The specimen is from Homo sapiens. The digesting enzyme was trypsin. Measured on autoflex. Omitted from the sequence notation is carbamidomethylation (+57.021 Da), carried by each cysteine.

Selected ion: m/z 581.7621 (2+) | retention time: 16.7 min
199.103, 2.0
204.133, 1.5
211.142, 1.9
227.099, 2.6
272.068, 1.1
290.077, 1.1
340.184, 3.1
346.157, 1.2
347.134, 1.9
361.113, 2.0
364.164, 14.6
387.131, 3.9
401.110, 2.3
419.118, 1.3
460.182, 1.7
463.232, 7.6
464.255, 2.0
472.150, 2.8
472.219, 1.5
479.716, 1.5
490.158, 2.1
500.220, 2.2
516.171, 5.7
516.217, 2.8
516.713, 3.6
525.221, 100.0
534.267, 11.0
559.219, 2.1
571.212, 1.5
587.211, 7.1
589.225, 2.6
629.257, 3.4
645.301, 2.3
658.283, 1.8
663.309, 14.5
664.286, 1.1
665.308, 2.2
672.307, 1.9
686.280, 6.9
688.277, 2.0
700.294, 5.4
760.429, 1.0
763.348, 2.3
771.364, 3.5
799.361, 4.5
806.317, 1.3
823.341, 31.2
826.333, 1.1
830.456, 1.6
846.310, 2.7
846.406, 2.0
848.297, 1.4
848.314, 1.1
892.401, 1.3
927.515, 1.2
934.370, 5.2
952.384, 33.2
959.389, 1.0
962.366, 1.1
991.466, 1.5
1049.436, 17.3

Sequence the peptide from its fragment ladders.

The precursor has m/z 581.7621 and charge 2+, which gives a neutral mass of 1161.510 Da.

From a start of water plus a proton (19.018), the y ions read from the C-terminal end:
y2 204.133: +185.115 = a gap that may be G + K (this step gives no order)
y3 364.164: +160.031 = C(+57.02)
y4 463.232: +99.068 = V
y5 534.267: +71.035 = A
y6 663.309: +129.042 = E
y7 823.341: +160.032 = C(+57.02)
y8 952.384: +129.043 = E
y9 1049.436: +97.052 = P
Gap between the last y ion and the whole peptide (MH+): 113.08 = L/I

Stepping through the b ions from the N-terminus, beginning from a proton (1.007):
b2 211.142: +210.135 = a gap that may be L/I + P (this step gives no order)
b3 340.184: +129.042 = E
b4 500.220: +160.036 = C(+57.02)
b5 629.257: +129.037 = E
b6 700.294: +71.037 = A
b7 799.361: +99.067 = V
b8 959.389: +160.028 = C(+57.02)
From the final b ion to the full peptide (MH+, water subtracted): 185.12 = a gap that may be G + K (this step gives no order)

These steps get as far as LPECEAVC<gap 185.115>, leaving the gaps open. I and L are not distinguished.

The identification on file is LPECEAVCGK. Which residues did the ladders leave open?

- GK: calculated 185.116, observed 185.115
Calculated mass 1161.516 Da; observed 1161.510 Da.

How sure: 99%
Fragment ions: 204.133 y2; 211.142 b2; 227.099 internal-PE; 272.068 internal-EC-H2O; 290.077 internal-EC; 340.184 b3; 347.134 y3-NH3; 361.113 internal-CEA; 364.164 y3; 387.131 internal-PEC; 401.110 internal-ECE-H2O; 419.118 internal-ECE; 460.182 internal-CEAV; 463.232 y4; 472.219 a4; 490.158 internal-ECEA; 500.220 b4; 516.171 internal-PECE; 516.217 y9-H2O(2+); 516.713 y9-NH3(2+); 525.221 y9(2+); 534.267 y5; 587.211 internal-PECEA; 629.257 b5; 645.301 y6-H2O; 663.309 y6; 686.280 internal-PECEAV; 700.294 b6; 771.364 a7; 799.361 b7; 806.317 y7-NH3; 823.341 y7; 934.370 y8-H2O; 952.384 y8; 959.389 b8; 1049.436 y9